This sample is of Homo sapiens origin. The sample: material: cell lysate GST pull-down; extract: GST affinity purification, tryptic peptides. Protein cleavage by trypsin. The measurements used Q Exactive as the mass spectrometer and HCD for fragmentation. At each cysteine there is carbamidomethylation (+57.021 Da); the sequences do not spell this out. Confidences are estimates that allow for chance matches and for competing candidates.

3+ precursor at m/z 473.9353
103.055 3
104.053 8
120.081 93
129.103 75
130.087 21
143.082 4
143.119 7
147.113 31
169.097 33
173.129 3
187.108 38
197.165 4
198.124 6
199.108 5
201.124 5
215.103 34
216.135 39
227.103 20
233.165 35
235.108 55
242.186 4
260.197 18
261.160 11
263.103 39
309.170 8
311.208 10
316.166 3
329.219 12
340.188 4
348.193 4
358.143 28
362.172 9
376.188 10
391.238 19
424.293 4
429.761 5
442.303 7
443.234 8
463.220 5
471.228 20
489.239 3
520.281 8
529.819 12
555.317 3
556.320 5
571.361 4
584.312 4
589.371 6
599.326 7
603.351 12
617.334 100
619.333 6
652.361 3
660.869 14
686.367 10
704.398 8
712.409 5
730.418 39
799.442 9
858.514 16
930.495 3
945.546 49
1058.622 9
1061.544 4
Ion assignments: y1 +K (147.113), y2 +L (260.197), y3 +M (391.238), y4 +E (520.281), y5 +P (617.334), y5^2 (309.170), y6 +L (730.418), y7 +K (858.514), y7^2 (429.761), y8 +S (945.546), y9 +L (1058.622), y9^2 (529.819), y10^2 +F (603.351), y11^2 +D (660.869), b2 +VD (215.103), b3 +F (362.172), y1-H2O (129.103), y1-NH3 (130.087), y2-H2O (242.186), y5-H2O (599.326), y6-H2O (712.409), a2 (187.108), internal-LS-CO (173.129), internal-SK-H2O (198.124), internal-PE-CO (199.108), internal-LS (201.124), internal-SK (216.135), internal-PE (227.103), internal-FL-CO (233.165), internal-DF-CO (235.108), internal-FL (261.160), internal-DF (263.103), internal-LSK-H2O (311.208), internal-LSK (329.219), internal-LPE (340.188), internal-FLS (348.193), internal-PEM (358.143), internal-DFL (376.188), internal-LSKL (442.303), internal-DFLS (463.220), internal-LPEM (471.228), M immonium (104.053), F immonium (120.081)
Match: VDFLSKLPEMLK
Match confidence: firm
PTMs: none
Chemical formula: C66H110N14O18S
Error: -0.2 ppm
Share of listed intensity explained: 88%
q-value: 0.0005
Organism: Schistosoma japonicum
Neutral mass: 1418.784 Da
Order not shown by the fragments: none